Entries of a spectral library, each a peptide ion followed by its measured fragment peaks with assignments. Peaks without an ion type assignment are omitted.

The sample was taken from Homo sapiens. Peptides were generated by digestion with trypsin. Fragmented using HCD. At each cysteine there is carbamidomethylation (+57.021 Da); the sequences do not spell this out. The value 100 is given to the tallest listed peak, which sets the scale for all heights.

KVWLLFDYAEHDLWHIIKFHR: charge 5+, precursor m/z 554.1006
mz:110.072 intensity:24 ion:immonium H, mz:120.081 intensity:100 ion:immonium F, mz:136.076 intensity:29 ion:immonium Y, mz:159.092 intensity:9 ion:immonium W, mz:175.119 intensity:21 ion:y1,
mz:207.113 intensity:6 ion:internal YA-CO, mz:235.108 intensity:15 ion:internal YA, mz:251.103 intensity:25 ion:internal DY-CO, mz:253.093 intensity:6 ion:internal HD, mz:263.103 intensity:19 ion:internal FD,
mz:272.176 intensity:8 ion:internal WL-CO, mz:279.097 intensity:12 ion:internal DY, mz:286.155 intensity:7 ion:internal VW, mz:300.171 intensity:15 ion:internal WL, mz:312.178 intensity:7 ion:y2,
mz:350.135 intensity:7 ion:internal DYA, mz:399.240 intensity:8 ion:internal VWL, mz:407.259 intensity:7 ion:y6^2, mz:413.256 intensity:8 ion:internal WLL, mz:414.251 intensity:9 ion:b3,
mz:426.166 intensity:7 ion:internal FDY, mz:459.246 intensity:21 ion:y3, mz:475.788 intensity:14 ion:y7^2, mz:499.340 intensity:16 ion:a4, mz:501.277 intensity:11 ion:y11^3,
mz:510.309 intensity:7 ion:b4-NH3, mz:527.334 intensity:85 ion:b4, mz:567.971 intensity:17 ion:y13^3, mz:568.305 intensity:20 ion:y13^3+i, mz:568.829 intensity:6 ion:y8^2,
mz:587.341 intensity:33 ion:y4, mz:612.424 intensity:13 ion:a5, mz:622.325 intensity:32 ion:y14^3, mz:625.370 intensity:9 ion:y9^2, mz:640.418 intensity:47 ion:b5,
mz:660.668 intensity:37 ion:y15^3, mz:682.883 intensity:15 ion:y10^2, mz:700.425 intensity:61 ion:y5, mz:709.690 intensity:33 ion:y16^3, mz:751.412 intensity:27 ion:y11^2,
mz:806.929 intensity:6 ion:y12-H2O^2, mz:813.509 intensity:29 ion:y6, mz:815.933 intensity:18 ion:y12^2, mz:851.453 intensity:22 ion:y13^2, mz:932.984 intensity:10 ion:y14^2,
mz:950.569 intensity:15 ion:y7, mz:990.501 intensity:8 ion:y15^2, mz:1136.648 intensity:7 ion:y8
Confidence: 0.99